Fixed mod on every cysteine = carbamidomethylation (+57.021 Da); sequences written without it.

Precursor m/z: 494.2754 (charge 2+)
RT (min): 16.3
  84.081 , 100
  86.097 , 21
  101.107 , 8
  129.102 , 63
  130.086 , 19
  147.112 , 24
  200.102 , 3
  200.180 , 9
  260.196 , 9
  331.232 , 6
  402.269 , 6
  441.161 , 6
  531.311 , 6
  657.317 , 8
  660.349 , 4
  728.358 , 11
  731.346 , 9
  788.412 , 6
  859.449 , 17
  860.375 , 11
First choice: KAQEEAALK (almost certain)
Formula: C42H74N12O15
Theoretical neutral mass: 986.5397 Da
Precursor mass error: -3.5 ppm
Matched intensity: 90%
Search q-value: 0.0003
Observed mass: 986.536 Da
Residues whose order the peaks leave open: none
Interpreted peaks:
  147.112 y1
  260.196 y2
  331.232 y3
  402.269 y4
  531.311 y5
  660.349 y6
  788.412 y7
  859.449 y8
  657.317 b6
  728.358 b7
  129.102 y1-H2O
  130.086 y1-NH3
  101.107 a1
  200.102 int AQ
  84.081 Imm-K-NH3
  86.097 Imm-L/I

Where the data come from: The sample material stems from Bos taurus. Conditions of this sample: strain: TBL20 (BL20 infected with Theileria annulata Hissar); material: extracellular vesicles from culture supernatant; treatment: Theileria annulata infection; time: 12 hours conditioning; medium: RPMI with 20% EV-depleted fetal calf serum; extract: ultracentrifugation EV pellet, tryptic digest. The protein sample was treated with trypsin for digestion. Note that the instrument was Q Exactive.